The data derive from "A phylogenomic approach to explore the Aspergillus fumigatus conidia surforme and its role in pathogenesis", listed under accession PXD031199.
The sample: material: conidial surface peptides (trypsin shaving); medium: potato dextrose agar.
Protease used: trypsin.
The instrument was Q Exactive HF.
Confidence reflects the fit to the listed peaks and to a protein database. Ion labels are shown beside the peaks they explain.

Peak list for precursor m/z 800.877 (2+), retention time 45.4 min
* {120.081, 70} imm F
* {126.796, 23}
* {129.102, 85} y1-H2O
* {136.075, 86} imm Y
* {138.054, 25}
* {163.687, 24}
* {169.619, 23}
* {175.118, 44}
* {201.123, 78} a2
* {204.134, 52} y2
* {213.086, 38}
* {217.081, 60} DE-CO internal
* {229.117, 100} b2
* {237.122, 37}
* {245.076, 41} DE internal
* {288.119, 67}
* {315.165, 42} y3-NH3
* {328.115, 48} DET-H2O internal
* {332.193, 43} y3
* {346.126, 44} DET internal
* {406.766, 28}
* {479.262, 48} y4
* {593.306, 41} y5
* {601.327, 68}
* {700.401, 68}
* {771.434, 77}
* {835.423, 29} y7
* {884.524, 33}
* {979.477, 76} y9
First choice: IDETYGSLENFQGK
How sure: 99%
Modifications: none | Elemental formula: C70H105N17O26 | Calculated monoisotopic mass: 1599.7417 Da | Intensity explained: 63% | Bonds covered: 7 of 13 | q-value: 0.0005 | Protein: Superoxide dismutase (AFUA_4G11580, Q4WQ50) | Neutral mass: 1599.739 Da | Order not fixed by the main ion series: I1-D2, E3-Y5, G6-S7, L8-E9, G13-K14